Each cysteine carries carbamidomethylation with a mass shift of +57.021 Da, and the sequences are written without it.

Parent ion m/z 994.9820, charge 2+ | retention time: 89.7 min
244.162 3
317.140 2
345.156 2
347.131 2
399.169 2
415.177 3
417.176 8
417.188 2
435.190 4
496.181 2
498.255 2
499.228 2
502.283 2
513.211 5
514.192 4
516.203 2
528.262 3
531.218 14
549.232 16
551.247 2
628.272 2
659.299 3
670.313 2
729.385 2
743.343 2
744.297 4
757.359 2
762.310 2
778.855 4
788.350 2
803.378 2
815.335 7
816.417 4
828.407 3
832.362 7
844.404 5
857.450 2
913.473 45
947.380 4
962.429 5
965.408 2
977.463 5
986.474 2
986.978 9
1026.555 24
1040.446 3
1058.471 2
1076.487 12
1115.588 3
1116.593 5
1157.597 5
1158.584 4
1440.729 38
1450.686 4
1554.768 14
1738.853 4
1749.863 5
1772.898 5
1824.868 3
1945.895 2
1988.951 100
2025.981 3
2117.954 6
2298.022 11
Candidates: {"MTTTNPWMLPSDLAWPK": 0.99}
Explained intensity: 70%; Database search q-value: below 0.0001; Protein: Phosphatidylcholine-sterol acyltransferase (lcat, A0A8D0DI92); Neutral mass: 1987.949 Da; Order taken from the database: M1-T3, P6-W7, D12-W15, P16-K17
Peaks accounted for: [(244.162, "y2+ +PK"), (729.385, "y6+"), (816.417, "y7+ +S"), (913.473, "y8+ +P"), (1026.555, "y9+ +L"), (1157.597, "y10+ +M"), (1440.729, "y12+ +PW"), (1554.768, "y13+ +N"), (828.407, "y14++ +T"), (435.190, "b4+"), (549.232, "b5+ +N"), (832.362, "b7+ +PW"), (1076.487, "b9+ +ML"), (1738.853, "y15-H2O+"), (417.176, "b4-H2O+"), (531.218, "b5-H2O+"), (628.272, "b6-H2O+"), (815.335, "b7-NH3+"), (1058.471, "b9-H2O+"), (986.474, "precursor-NH3++"), (1988.951, "precursor+"), (415.177, "int(PWM)"), (499.228, "int(TNPW)"), (528.262, "int(PWML)"), (670.313, "int(PSDLAW)")]

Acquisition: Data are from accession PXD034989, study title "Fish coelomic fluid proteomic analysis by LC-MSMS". For digestion, trypsin was used. Data acquired on timsTOF Pro.